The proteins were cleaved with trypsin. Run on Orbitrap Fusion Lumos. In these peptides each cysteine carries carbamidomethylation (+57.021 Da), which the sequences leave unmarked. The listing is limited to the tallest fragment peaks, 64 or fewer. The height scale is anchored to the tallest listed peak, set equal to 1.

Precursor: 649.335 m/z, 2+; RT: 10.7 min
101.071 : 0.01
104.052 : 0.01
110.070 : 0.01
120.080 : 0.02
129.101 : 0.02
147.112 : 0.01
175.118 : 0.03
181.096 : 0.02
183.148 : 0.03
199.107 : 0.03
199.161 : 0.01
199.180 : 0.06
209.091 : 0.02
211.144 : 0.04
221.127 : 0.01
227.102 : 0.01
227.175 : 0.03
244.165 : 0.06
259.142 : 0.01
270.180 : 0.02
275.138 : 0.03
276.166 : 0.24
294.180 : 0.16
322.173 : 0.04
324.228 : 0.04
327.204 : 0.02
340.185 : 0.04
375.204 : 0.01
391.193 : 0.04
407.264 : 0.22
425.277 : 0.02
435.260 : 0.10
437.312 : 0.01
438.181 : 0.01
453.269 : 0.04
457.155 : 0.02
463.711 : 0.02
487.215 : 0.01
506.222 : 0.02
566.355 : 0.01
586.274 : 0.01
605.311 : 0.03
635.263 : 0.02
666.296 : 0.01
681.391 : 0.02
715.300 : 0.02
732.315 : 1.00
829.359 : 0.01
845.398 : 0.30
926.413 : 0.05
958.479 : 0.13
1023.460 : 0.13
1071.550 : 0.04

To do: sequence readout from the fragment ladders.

Neutral precursor mass: 1296.655 Da, from m/z 649.335 at charge 2+.

y ions: C-terminus first, starting mass water plus a proton (19.018):
y1 175.118: +156.100 = R
y2 276.166: +101.048 = T
y3 391.193: +115.027 = D
y4 506.222: +115.029 = D
y5 635.263: +129.041 = E
y6 732.315: +97.052 = P
y7 845.398: +113.083 = L/I
y8 958.479: +113.081 = L/I
Gap from the last y ion to MH+: 339.18 = an unread stretch

b ions in order from the N-terminus, measured from a proton (1.007):
b2 227.102: +226.095 = perhaps E + P (order unknown)
b3 340.185: +113.083 = L/I
b4 453.269: +113.084 = L/I
b5 566.355: +113.086 = L/I

Putting the steps together: [226.095 Da]LLLPEDDTR. This is not a full sequence. Each L may be isoleucine.

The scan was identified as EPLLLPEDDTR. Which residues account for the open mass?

EP accounts for the 226.095 gap (calc. 226.095).
The peptide's calculated mass is 1296.656 Da.

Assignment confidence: 99%
Fragment assignments: 732.315 y6; 845.398 y7; 276.166 y2; 958.479 y8; 435.260 b4-H2O; 199.180 int(LL-CO); 453.269 b4; 324.228 int(PLL); 391.193 y3; 211.144 int(PL); 322.173 b3-H2O; 340.185 b3; 199.107 a2; 227.175 int(LL); 175.118 y1; 183.148 int(PL-CO); 506.222 y4; 425.277 a4; 457.155 int(PEDD); 635.263 y5; 209.091 b2-H2O; 566.355 b5; 227.102 b2; 259.142 y2-NH3; 437.312 int(PLLL)